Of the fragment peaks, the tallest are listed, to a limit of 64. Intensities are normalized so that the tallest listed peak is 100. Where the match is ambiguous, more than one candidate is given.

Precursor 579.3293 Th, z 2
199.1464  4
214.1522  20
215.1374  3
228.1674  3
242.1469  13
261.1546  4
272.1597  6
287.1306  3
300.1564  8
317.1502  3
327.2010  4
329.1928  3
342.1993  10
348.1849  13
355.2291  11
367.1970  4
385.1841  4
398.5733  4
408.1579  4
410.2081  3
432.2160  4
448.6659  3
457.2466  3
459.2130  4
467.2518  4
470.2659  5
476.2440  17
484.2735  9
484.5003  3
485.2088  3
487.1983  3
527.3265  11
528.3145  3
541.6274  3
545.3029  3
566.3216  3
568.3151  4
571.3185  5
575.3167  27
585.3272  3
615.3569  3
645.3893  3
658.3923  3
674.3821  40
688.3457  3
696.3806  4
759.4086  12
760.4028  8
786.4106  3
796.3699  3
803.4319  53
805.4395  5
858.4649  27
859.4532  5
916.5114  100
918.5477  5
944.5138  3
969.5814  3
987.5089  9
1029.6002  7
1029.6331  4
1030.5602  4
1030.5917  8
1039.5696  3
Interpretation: [+57.0215]-ALLEVVQSGGK (0.70); other (0.30)
Peaks accounted for:
y3 261.1546
y4 348.1849
y5 476.2440
y6 575.3167
y7 674.3821
y8 803.4319
y9 916.5114
y10 1029.6002
b2 242.1469
b3 355.2291
b4 484.2735
y5-NH3 459.2130
y8-NH3 786.4106
a2 214.1522
int VVQ 327.2010
int LEV 342.1993

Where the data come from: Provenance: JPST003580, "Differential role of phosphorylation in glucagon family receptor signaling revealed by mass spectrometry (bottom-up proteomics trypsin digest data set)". Species of origin: Homo sapiens. Peptides were generated by digestion with trypsin.